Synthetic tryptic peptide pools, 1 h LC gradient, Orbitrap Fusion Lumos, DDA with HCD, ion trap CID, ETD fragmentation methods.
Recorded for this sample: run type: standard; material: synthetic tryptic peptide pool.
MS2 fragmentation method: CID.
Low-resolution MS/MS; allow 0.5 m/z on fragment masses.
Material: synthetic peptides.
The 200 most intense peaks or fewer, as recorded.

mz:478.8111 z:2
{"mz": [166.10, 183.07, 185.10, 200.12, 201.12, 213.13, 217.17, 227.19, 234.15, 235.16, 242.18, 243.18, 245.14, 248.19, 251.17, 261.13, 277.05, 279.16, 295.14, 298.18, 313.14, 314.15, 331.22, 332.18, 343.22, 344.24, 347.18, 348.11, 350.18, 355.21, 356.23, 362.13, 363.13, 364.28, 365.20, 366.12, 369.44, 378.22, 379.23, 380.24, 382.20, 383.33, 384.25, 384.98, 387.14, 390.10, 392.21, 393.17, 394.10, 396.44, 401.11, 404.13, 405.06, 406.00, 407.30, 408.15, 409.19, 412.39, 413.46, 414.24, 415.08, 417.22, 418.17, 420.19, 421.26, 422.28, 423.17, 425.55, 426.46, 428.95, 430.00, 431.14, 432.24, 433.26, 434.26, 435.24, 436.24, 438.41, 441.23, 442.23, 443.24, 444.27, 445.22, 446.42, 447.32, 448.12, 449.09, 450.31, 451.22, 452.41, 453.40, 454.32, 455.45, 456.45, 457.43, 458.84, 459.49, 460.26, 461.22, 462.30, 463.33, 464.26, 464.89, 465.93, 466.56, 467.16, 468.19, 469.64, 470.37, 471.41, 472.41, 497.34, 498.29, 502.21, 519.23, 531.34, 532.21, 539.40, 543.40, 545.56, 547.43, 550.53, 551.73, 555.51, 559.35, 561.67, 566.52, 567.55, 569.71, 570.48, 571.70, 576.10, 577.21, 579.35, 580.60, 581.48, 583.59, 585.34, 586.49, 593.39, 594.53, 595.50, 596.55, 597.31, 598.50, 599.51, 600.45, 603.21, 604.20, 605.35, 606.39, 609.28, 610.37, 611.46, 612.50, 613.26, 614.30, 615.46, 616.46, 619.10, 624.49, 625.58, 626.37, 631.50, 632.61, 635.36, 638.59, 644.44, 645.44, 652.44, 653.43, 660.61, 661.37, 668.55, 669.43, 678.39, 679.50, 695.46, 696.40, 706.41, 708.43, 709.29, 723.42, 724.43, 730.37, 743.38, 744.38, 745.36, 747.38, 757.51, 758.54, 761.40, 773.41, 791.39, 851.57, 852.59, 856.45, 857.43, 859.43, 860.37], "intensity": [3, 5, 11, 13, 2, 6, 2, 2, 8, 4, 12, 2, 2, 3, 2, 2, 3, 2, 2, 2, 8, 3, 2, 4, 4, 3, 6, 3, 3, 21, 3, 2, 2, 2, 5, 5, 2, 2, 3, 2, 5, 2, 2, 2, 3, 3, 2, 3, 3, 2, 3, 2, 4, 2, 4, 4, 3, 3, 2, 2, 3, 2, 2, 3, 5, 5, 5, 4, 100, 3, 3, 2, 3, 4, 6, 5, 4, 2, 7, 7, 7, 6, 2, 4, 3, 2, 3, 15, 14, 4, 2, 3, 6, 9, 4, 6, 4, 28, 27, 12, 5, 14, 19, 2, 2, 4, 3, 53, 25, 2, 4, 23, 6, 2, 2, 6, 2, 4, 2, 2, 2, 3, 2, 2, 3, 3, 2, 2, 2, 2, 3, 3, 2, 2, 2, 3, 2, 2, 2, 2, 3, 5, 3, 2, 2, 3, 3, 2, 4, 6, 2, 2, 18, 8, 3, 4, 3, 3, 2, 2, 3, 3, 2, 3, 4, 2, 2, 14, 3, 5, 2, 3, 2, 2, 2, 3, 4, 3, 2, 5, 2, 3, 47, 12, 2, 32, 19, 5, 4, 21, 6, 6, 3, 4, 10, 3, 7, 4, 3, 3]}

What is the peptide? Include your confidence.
{"AQILALLKS": "high"}

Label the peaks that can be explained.
ion	m/z
b2-NH3+	183.07
b2+	200.12
y2+	234.15
b3+	313.14
y3+	347.18
b8++ or b4+	426.46
y4+	460.26
p-H2O++	469.64
b5+	497.34
b5+ 13C	498.29
y5+	531.34
y5+ 13C	532.21
b6+	610.37
b6+ 13C	611.46
y6+	644.44
y6+ 13C	645.44
b7+	723.42
b7+ 13C	724.43
y7+	757.51
y7+ 13C	758.54
b8+	851.57
b8+ 13C	852.59

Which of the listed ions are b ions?
b2, b3, b5, b6, b7 and b8.

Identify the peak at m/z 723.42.
m/z: 723.42 | Ion: b7+ | Description: the first 7 residues (AQILALL), charge 1+

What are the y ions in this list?
y2, y3, y4, y5, y6 and y7.